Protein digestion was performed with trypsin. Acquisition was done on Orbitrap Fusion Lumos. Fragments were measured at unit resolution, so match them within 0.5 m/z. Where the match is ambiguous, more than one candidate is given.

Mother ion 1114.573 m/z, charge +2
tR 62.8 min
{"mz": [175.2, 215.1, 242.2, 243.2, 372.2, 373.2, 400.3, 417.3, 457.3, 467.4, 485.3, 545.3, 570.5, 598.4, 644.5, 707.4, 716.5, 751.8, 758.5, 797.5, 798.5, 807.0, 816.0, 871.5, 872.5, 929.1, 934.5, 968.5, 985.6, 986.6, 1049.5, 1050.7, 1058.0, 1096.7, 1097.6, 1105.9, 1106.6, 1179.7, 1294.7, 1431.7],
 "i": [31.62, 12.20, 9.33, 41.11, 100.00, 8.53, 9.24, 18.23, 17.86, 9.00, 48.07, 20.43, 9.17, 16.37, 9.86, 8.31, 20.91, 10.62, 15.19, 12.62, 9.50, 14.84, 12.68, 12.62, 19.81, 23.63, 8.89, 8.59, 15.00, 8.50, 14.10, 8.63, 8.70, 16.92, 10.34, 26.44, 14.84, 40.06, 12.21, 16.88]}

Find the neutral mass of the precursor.
Result 2227.131 Da; calc: (m/z − 1.00728) × 2.

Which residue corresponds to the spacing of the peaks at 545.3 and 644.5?
Observed difference: 99.2. Matching residue: valine (V). Residue mass: 99.1.

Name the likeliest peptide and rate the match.
- LEEIIQAHDGHNLNVQLER, secure

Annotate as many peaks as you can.
175.2  y1+
215.1  a2+
243.2  b2+
372.2  b3+
373.2  b3+ M+1
400.3  y3-NH3+
417.3  y3+
457.3  a4+
467.4  b4-H2O+
485.3  b4+
545.3  y4+
570.5  a5+
598.4  b5+
644.5  y5+
707.4  y12-H2O++
716.5  y12++
758.5  y6+
797.5  b7+
807.0  y14-H2O++
816.0  y14++
871.5  y7+
872.5  y15++
929.1  y16++
934.5  b8+
968.5  y8-NH3+
985.6  y8+
986.6  y8+ M+1
1049.5  b9+
1058.0  y18++
1105.9  precursor-H2O++
1106.6  b10+
1179.7  y10+
1294.7  y11+
1431.7  y12+

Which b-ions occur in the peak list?
b2, b3, b4, b5, b7, b8, b9 and b10.